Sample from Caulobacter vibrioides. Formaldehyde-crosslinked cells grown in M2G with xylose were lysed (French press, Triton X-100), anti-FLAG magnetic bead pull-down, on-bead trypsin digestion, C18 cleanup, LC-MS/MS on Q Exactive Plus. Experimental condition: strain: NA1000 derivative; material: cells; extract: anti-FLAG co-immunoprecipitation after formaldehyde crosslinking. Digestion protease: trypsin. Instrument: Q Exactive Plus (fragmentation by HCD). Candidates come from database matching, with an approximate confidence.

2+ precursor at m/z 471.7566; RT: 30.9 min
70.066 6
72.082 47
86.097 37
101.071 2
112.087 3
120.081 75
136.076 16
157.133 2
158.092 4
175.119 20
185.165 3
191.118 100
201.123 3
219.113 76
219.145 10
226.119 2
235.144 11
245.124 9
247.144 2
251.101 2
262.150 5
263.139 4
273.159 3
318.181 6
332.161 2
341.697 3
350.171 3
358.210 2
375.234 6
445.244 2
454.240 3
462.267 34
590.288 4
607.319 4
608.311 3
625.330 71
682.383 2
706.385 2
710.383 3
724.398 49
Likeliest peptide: AFVYSISR (prob. 99%)
Modifications: none
Theoretical neutral mass: 941.4971 Da
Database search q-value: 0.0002
Source protein: Soluble lytic murein transglycosylase SdpA (sdpA, A0A0H3C7P1)
Position in protein: 530-537
Species: Caulobacter vibrioides
Measured neutral mass: 941.499 Da
Stretches of unproven order: A1-F2
Assignments: 175.119 [y(1)]; 262.150 [y(2)]; 375.234 [y(3)]; 462.267 [y(4)]; 625.330 [y(5)]; 724.398 [y(6)]; 219.113 [b(2)]; 318.181 [b(3)]; 158.092 [y(1)-NH3]; 245.124 [y(2)-NH3]; 358.210 [y(3)-NH3]; 445.244 [y(4)-NH3]; 607.319 [y(5)-H2O]; 706.385 [y(6)-H2O]; 191.118 [a(2)]; 201.123 [SI internal]; 235.144 [VY-CO internal]; 247.144 [FV internal]; 251.101 [YS internal]; 263.139 [VY internal]; 332.161 [VYS-H2O internal]; 350.171 [VYS internal]; 72.082 [V immonium]; 86.097 [L/I immonium]; 112.087 [R-NH3 immonium]; 120.081 [F immonium]; 136.076 [Y immonium]